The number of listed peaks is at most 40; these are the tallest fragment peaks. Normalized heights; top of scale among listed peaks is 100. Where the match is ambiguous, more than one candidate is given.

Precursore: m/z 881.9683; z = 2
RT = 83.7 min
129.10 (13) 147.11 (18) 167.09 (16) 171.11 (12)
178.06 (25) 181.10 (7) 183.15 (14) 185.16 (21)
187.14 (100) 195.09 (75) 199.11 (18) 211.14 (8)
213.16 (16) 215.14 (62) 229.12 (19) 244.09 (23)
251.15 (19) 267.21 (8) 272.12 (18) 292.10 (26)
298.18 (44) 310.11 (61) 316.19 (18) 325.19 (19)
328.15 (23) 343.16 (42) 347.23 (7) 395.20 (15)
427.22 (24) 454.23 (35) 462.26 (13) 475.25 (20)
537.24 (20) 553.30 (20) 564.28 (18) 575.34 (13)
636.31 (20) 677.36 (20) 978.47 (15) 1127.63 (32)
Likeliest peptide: GHDLNVPLNEVIDSLK
ID confidence: very strong, 99%
Next best: nothing close
Modified residues: none; Precursor error: -2.3 ppm; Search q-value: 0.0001; Protein: Myosin light chain 2 (MLC2, Q06580); Protein's organism: Saccharomyces cerevisiae
Peak identities: y1 at 147.11, y3 at 347.23, y4 at 462.26, y5 at 575.34, y10 at 1127.63, b2 at 195.09, b3 at 310.11, b5 at 537.24, b6 at 636.31, y1-H2O at 129.10, b3-H2O at 292.10, a2 at 167.09, int(PLN) at 325.19, int(DLN) at 343.16, int(PLNE) at 454.23, int(PLNEV) at 553.30

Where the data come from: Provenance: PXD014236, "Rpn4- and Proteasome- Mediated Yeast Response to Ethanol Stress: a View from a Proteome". Organism of origin: Saccharomyces cerevisiae. Experimental condition: medium: YPD. Digestion enzyme: trypsin. Measurements were performed with Q Exactive HF as the instrument.